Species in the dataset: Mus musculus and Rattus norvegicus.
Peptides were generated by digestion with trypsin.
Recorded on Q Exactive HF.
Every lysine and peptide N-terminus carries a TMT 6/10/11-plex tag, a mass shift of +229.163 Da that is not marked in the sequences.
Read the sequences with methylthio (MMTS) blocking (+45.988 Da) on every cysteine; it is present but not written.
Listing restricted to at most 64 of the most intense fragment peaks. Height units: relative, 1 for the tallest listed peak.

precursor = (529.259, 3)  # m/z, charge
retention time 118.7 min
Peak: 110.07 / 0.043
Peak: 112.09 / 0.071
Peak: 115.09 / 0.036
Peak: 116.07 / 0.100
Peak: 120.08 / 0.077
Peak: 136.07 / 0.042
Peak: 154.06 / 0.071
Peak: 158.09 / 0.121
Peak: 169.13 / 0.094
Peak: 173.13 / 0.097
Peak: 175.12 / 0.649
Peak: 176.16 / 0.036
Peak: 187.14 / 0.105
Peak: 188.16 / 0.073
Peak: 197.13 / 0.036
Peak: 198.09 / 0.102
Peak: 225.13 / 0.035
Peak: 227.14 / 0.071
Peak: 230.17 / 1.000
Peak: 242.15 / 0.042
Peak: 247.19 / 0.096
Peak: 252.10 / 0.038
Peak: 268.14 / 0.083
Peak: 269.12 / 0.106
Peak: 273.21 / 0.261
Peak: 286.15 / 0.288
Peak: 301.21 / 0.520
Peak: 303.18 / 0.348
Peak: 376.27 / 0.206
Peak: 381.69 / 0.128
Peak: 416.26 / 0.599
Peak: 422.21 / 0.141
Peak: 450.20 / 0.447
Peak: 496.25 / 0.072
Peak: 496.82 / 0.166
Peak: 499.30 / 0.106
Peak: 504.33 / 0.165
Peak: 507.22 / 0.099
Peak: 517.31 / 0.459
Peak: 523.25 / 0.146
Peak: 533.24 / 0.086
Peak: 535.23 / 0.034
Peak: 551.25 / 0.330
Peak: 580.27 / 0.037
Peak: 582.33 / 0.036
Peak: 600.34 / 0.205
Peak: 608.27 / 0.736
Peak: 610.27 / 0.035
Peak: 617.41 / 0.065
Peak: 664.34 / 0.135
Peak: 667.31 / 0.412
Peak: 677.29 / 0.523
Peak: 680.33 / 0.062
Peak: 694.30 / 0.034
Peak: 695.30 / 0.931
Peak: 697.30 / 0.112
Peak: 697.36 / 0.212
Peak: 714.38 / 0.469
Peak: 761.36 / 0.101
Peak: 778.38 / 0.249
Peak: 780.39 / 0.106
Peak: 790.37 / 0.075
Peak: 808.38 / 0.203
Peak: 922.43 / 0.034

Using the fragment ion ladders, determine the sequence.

Precursor m/z = 529.259, charge = 3+, neutral mass = 1584.755 Da.

y ions, from the C-terminus, starting at water plus a proton (19.018):
y1 175.12: +156.10 = R
y2 303.18: +128.06 = Q
y3 416.26: +113.08 = L/I
y4 517.31: +101.05 = T
y5 664.34: +147.03 = M(+15.99)
y6 778.38: +114.04 = N
Beyond the last y ion, up to the whole peptide (MH+): 807.38 = an unassigned stretch

Stepping through the b ions from the N-terminus, beginning from a proton (1.007):
b1 301.21: +300.20 = A with the terminal +229.16
b2 450.20: +148.99 = C(+45.99)
b3 551.25: +101.05 = T
b4 608.27: +57.02 = G
b5 695.30: +87.03 = S
b6 808.38: +113.08 = L/I
b7 922.43: +114.05 = N

matched_peptide = ACTGSLNM[+15.9949]TLQR; calculated_mass = 1584.763 Da. The steps do not tell L from I, so the letters chosen there are not shown by the ladders.

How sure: 99%
Matched peaks: 112.09: R-NH3 immonium, 158.09: y1-NH3, 175.12: y1, 230.17: cleaved tag, 242.15: internal-LQ, 273.21: a1, 286.15: y2-NH3, 301.21: b1, 303.18: y2, 416.26: y3, 422.21: a2, 450.20: b2, 499.30: y4-H2O, 517.31: y4, 523.25: precursor-H2O+++, 533.24: b3-H2O, 551.25: b3, 580.27: a4, 600.34: y5-CH4SO, 608.27: b4, 664.34: y5, 667.31: a5, 677.29: b5-H2O, 695.30: b5, 714.38: y6-CH4SO, 761.36: y6-NH3, 778.38: y6, 780.39: a6, 790.37: b6-H2O, 808.38: b6, 922.43: b7